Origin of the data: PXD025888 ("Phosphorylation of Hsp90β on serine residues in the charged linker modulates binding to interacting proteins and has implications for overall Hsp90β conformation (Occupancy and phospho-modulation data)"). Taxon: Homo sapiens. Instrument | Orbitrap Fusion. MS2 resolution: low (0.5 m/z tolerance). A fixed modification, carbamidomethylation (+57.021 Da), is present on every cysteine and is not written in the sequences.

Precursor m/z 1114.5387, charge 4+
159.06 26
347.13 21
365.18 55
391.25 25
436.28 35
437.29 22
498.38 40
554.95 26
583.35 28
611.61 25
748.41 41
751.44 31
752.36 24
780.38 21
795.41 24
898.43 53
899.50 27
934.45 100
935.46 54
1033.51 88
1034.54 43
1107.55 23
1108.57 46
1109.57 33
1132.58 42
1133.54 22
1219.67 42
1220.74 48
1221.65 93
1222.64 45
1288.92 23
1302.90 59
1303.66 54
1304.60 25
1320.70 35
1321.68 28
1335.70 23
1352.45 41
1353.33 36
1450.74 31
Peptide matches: no reliable match
Measured neutral mass: 4454.126 Da